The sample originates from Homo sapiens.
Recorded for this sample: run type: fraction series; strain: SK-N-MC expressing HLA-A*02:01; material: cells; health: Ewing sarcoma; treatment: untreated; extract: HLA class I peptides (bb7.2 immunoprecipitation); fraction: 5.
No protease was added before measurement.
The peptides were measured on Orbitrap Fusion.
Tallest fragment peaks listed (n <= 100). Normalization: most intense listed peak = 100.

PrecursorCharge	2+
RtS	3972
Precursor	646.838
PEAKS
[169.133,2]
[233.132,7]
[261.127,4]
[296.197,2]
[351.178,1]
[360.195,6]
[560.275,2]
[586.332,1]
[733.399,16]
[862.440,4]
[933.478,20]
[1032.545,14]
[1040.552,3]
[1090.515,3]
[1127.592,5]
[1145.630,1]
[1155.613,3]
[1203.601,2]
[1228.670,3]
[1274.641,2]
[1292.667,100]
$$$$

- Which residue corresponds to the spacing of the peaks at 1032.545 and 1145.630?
  Peak-to-peak difference 113.085; matches leucine or isoleucine (L/I), residue mass 113.084.

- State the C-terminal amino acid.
  F, that is, phenylalanine.

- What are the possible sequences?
  M(ox)LVAEPRNLSF, probability 0.99

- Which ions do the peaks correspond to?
  - 233.132: a2+
- 261.127: b2+
- 296.197: b3-CH4SO+
- 360.195: b3+
- 560.275: b5+
- 733.399: y6+
- 862.440: y7+
- 933.478: y8+
- 1032.545: y9+
- 1040.552: b9+
- 1127.592: b10+
- 1145.630: y10+
- 1292.667: parent+

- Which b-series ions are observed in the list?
  b2, b3, b5, b9 and b10.

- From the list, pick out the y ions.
  y6, y7, y8, y9 and y10.

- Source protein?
  Signal transducer and activator of transcription 1-alpha/beta (STAT1, P42224), residues 476 to 486.

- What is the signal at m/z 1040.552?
  The m/z 1040.552 peak is b9+, meaning the first 9 residues (MLVAEPRNL), charge 1+.